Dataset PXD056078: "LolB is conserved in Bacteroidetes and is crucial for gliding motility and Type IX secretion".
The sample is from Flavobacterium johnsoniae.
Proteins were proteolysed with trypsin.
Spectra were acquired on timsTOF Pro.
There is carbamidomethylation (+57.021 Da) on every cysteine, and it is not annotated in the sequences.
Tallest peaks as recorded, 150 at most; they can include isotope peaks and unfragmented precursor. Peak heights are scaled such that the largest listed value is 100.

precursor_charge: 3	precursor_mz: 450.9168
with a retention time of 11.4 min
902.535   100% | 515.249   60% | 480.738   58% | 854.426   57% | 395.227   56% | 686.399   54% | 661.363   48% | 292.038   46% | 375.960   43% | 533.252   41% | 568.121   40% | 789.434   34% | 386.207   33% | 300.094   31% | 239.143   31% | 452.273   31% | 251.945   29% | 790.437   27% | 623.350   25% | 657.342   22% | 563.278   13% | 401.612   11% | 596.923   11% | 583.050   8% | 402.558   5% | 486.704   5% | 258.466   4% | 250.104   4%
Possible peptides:
- YVADIKKEEQK | 90%
Molecular formula: C60H99N15O20 | Theoretical neutral mass: 1349.7191 Da | Explained intensity: 43% | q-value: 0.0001 | Precursor neutral mass: 1349.729 Da | Order taken from the database: Y1-D4, E8-K11
Annotation: 533.252: y4 | 661.363: y5 | 789.434: y6 | 395.227: y6^2 | 902.535: y7 | 386.207: y3-H2O | 515.249: y4-H2O | 790.437: y6+i